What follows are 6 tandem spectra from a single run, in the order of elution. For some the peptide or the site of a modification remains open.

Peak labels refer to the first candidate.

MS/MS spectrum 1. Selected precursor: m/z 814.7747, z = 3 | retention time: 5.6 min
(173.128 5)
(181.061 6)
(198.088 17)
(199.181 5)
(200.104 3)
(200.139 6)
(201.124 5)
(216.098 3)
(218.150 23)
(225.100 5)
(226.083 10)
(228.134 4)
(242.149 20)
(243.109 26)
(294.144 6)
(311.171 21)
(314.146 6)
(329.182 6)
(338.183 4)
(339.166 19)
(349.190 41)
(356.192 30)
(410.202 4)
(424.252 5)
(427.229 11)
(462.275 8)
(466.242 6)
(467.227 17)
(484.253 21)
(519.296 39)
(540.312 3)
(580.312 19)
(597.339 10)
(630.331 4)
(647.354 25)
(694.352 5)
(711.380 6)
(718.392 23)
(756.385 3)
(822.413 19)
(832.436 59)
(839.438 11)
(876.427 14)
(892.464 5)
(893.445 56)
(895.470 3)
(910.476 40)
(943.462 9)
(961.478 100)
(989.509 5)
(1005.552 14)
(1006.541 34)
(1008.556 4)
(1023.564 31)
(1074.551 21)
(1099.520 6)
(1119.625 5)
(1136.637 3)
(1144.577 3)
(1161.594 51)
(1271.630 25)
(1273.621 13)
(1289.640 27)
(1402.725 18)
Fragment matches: 893.445 b8-NH3, 910.476 b8, 1006.541 b9-NH3, 1023.564 b9, 356.192 b3, 243.109 b2, 218.150 y2, 311.171 int. IQS-H2O, 484.253 b4, 242.149 int. IQ, 822.413 b7-NH3, 580.312 b5-NH3, 339.166 b3-NH3, 198.088 int. QS-H2O, 467.227 b4-NH3, 1005.552 b9-H2O, 839.438 b7, 427.229 int. LNQA, 226.083 b2-NH3, 597.339 b5, 466.242 b4-H2O, 314.146 int. NQA, 329.182 int. IQS, 200.139 y2-H2O, 711.380 b6, 201.124 y2-NH3, 1119.625 b10-NH3, 892.464 b8-H2O, 694.352 b6-NH3, 225.100 b2-H2O, 228.134 int. NI, 338.183 b3-H2O, 200.104 int. QA, 1136.637 b10, 216.098 int. QS
Likeliest peptide: QNIQLNQALIQSLENAQGLM[Oxidation]AK picked at isotope +1, 85% / something else, 15%
Modifications: oxidation on M20
Calculated mass: 2440.2744 Da
Intensity explained: 49%
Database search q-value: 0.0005
Protein match: Chaperone protein ClpB (clpB, P71404)

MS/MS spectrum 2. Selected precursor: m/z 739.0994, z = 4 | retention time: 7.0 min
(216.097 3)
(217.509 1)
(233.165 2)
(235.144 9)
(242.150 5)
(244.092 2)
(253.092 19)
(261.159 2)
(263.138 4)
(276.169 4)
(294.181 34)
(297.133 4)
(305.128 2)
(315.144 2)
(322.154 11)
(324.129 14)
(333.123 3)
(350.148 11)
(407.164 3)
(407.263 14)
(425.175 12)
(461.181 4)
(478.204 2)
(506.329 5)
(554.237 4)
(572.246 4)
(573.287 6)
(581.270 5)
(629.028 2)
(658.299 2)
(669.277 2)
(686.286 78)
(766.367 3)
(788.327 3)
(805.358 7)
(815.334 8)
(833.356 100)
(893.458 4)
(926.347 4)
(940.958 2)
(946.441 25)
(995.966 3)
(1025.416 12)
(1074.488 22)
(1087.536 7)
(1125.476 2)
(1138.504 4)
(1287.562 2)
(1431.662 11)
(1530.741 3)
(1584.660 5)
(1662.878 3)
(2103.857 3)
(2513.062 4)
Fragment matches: 833.356 b7, 686.286 b6, 294.181 y2, 946.441 b8, 1074.488 b9, 253.092 b2, 407.263 y3, 324.129 b3, 425.175 b4, 350.148 int. WY, 1431.662 y11, 322.154 int. WY-CO, 235.144 int. YV-CO, 815.334 b7-H2O, 1087.536 y8, 805.358 a7, 506.329 y4, 242.150 int. LQ, 572.246 b5, 554.237 b5-H2O, 893.458 y7, 276.169 y2-H2O, 263.138 int. YV, 407.164 b4-H2O, 1530.741 y12, 995.966 y15-NH3(2+), 233.165 int. FL-CO, 315.144 int. QW, 261.159 int. FL, 478.204 int. QWY
Likeliest peptide: DHATFNFLQWYVSEQH[Carbamidomethyl]EEEVLFK, 70% / something else, 30%

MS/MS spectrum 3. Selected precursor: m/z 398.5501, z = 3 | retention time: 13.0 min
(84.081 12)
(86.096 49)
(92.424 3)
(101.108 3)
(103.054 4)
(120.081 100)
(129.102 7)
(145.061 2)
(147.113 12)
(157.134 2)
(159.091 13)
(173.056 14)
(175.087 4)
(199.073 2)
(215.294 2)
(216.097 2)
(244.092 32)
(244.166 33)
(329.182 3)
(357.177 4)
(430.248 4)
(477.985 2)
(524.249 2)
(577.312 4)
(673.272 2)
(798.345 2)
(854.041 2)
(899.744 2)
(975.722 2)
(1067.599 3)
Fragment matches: 120.081 imm. F, 86.096 imm. L/I, 244.166 y2, 244.092 b3, 173.056 b2, 159.091 imm. W, 147.113 y1, 84.081 imm. K-NH3, 129.102 y1-H2O, 430.248 y3, 577.312 y4, 357.177 b4, 329.182 a4, 101.108 imm. K, 145.061 a2, 216.097 a3
Likeliest peptide: N[Deamidated]GAILFFWPK, 98%
Modifications: deamidation on N1
Calculated mass: 1192.6281 Da
Error: +0.3 ppm
Intensity explained: 90%
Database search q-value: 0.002
Protein match: Alkyl hydroperoxide reductase C (ahpC, P21762)

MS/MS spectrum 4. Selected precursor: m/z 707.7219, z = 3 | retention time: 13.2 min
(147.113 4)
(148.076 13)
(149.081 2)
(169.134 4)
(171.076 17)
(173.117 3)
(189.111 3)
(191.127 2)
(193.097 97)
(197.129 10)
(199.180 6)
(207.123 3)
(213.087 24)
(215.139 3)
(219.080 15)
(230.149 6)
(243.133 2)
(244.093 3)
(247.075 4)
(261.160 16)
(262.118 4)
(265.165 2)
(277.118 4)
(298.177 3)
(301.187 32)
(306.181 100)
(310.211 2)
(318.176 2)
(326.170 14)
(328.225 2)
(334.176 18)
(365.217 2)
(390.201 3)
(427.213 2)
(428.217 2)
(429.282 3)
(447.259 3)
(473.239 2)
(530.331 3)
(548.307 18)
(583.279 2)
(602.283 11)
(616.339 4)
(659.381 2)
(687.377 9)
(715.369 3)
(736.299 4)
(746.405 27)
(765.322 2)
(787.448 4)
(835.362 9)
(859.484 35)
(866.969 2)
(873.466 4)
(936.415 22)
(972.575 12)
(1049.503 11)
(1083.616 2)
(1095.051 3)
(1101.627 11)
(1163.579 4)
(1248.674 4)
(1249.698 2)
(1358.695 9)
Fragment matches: 306.181 a2, 193.097 a1, 859.484 y8, 301.187 y3, 746.405 y7, 213.087 int. PD, 548.307 b4, 334.176 b2, 261.160 int. IF, 326.170 int. PDI, 972.575 y9, 602.283 int. PDIFE, 1101.627 y10, 197.129 int. LT-H2O, 230.149 int. TK, 1248.674 y11, 277.118 int. FE, 873.466 b7, 616.339 y11-NH3(2+), 147.113 y1, 429.282 y4, 390.201 int. IFE, 447.259 b3, 215.139 int. LT, 530.331 y5, 715.369 int. PDIFEI, 1083.616 y10-H2O, 473.239 int. PDIF, 659.381 y6, 243.133 int. EI, 310.211 int. ILT-H2O, 328.225 int. ILT
Likeliest peptide: [Carbamidomethyl]-YILTPDIFEILSETKPGK, 75% / something else, 25%

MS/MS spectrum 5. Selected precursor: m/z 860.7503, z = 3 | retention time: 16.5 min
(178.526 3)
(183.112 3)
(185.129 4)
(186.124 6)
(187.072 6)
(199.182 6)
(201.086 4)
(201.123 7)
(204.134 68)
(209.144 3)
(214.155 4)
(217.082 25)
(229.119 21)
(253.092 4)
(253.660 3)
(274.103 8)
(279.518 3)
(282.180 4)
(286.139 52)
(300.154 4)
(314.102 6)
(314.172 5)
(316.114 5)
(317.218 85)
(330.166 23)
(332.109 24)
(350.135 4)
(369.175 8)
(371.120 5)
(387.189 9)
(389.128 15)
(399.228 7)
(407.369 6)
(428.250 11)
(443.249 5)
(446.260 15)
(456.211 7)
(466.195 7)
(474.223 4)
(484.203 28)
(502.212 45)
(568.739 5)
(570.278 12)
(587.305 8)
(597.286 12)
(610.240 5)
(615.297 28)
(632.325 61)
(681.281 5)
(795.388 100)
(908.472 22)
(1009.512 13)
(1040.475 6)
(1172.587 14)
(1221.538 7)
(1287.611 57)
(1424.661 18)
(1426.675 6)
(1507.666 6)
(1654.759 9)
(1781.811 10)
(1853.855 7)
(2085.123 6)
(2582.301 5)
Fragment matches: no ion series assigned
Likeliest peptide: unassigned

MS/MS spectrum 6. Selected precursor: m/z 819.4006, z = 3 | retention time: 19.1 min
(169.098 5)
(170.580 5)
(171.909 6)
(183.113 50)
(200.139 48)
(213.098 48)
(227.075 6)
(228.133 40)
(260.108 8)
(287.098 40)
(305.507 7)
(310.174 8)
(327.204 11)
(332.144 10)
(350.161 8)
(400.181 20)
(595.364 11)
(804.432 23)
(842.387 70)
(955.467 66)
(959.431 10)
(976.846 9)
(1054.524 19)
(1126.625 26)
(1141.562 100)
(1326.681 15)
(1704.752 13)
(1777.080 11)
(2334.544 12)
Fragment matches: 1141.562 y9, 842.387 y6, 955.467 y7, 213.098 y1, 200.139 a2, 228.133 b2, 1054.524 y8, 327.204 b3, 959.431 b10, 310.174 b3-NH3, 350.161 y2, 260.108 int. VC[Carbamidomethyl]
Likeliest peptide: QVVC[Carbamidomethyl]AASDGATAALSVISYLEHH[Carbamidomethyl], 35% / something else, 65%

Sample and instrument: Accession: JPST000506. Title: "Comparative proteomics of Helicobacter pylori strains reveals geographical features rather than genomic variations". Protease: trypsin.